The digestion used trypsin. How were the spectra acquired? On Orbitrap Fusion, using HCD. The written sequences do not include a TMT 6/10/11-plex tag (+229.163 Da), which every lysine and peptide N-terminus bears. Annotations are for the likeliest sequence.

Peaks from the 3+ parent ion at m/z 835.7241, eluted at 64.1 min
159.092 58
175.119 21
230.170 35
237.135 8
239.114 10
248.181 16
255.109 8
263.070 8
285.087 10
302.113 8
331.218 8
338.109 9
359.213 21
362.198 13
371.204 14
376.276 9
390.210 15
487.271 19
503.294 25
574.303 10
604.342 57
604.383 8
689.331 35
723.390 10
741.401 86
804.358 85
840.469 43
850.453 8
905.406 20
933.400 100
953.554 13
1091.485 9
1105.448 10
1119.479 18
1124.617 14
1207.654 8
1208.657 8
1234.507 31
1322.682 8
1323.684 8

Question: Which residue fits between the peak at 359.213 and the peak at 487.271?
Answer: It works out to 128.058, which fits glutamine (Q) (residue mass 128.059).

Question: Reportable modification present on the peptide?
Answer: Yes - oxidation on M9.

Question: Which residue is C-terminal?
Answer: Arginine [R].

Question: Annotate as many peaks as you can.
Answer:
175.119  y1 +R
390.210  y3 +TN
503.294  y4 +L
604.342  y5 +T
741.401  y6 +H
371.204  y6++
840.469  y7 +V
953.554  y8 +L
1124.617  y10 +GN
359.213  b1 +E
487.271  b2 +Q
574.303  b3 +S
689.331  b4 +D
804.358  b5 +D
933.400  b6 +E
1119.479  b7 +W
1234.507  b8 +D
723.390  y6-H2O
362.198  y6-H2O++
1207.654  y11-CH4SO
1322.682  y12-CH4SO
331.218  a1
905.406  a6
1091.485  a7
237.135  int. VH
239.114  int. HT
263.070  int. DM(+15.99)
302.113  int. WD
159.092  imm. W
230.170  intact tag
1208.657  y11-CH4SO iso1
1323.684  y12-CH4SO iso1

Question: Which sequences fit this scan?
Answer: EQSDDEWDM(+15.99)GNLVHTLTNR
Certainty: 99%

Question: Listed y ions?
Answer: y1, y3, y4, y5, y6, y7, y8 and y10.

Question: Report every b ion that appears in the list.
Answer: b1, b2, b3, b4, b5, b6, b7 and b8.

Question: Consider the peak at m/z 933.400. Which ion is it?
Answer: m/z 933.400 is identified as b6, representing the first 6 residues (EQSDDE), charge 1+.